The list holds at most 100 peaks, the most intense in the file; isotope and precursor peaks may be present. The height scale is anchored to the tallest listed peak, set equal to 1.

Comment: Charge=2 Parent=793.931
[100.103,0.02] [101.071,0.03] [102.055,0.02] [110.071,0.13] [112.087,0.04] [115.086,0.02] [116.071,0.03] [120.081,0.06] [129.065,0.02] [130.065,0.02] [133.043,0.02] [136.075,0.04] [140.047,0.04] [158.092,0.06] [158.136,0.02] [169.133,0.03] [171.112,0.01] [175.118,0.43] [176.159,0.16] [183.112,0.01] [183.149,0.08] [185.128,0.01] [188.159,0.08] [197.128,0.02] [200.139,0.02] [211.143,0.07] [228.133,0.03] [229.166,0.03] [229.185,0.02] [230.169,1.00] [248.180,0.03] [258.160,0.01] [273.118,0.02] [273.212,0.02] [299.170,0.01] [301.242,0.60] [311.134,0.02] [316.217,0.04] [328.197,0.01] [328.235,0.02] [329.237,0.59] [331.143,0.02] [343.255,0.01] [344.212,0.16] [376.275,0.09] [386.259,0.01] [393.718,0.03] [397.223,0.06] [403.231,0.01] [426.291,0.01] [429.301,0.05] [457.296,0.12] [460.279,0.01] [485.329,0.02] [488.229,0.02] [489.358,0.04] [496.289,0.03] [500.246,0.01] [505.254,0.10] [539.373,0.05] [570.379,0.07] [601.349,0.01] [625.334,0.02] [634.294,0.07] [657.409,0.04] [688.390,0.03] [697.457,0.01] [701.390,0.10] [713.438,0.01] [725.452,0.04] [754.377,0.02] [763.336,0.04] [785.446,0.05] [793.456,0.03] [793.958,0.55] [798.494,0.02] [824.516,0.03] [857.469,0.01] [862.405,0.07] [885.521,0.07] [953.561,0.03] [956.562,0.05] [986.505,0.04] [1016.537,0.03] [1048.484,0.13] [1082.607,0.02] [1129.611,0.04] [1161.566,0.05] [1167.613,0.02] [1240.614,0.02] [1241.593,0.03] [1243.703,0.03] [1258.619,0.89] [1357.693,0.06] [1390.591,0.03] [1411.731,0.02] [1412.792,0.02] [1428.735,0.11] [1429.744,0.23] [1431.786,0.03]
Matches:
1. [TMT6plex]-VPLWVEEC[Carbamidomethyl]GLR (confident, 99%)
Molecular formula: C69[13C]4H116N17[15N]O19S
Intensity explained: 59%
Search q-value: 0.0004
Neutral mass: 1585.847 Da
Residues whose order the peaks leave open: C8-L10
Ion assignments: 102.06 -> E immonium | 112.09 -> R-NH3 immonium | 133.04 -> C(cam) immonium | 158.09 -> y1-NH3+ | 171.11 -> int. GL | 175.12 -> y1+ | 183.15 -> int. PL-CO | 211.14 -> int. PL | 230.17 -> tag ion | 301.24 -> a1+ | 328.20 -> y3-NH3+ | 329.24 -> b1+ | 331.14 -> int. C[Carbamidomethyl]GL | 397.22 -> int. PLW | 426.29 -> b2+ | 488.23 -> y4-NH3+ | 496.29 -> int. PLWV | 505.25 -> y4+ | 539.37 -> b3+ | 625.33 -> int. PLWVE | 634.29 -> y5+ | 697.46 -> a4+ | 725.45 -> b4+ | 754.38 -> int. PLWVEE | 763.34 -> y6+ | 824.52 -> b5+ | 862.41 -> y7+ | 953.56 -> b6+ | 1048.48 -> y8+ | 1082.61 -> b7+ | 1161.57 -> y9+ | 1240.61 -> y10-H2O+ | 1241.59 -> y10-NH3+ | 1258.62 -> y10+

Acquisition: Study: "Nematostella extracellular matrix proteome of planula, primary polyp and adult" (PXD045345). The sample derives from Nematostella vectensis. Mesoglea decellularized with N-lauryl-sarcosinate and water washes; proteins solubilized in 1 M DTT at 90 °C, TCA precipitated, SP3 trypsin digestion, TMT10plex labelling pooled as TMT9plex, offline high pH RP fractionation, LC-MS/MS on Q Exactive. Recorded for this sample: material: decellularized mesoglea (extracellular matrix). Digested with trypsin. What were the spectra measured on? Q Exactive.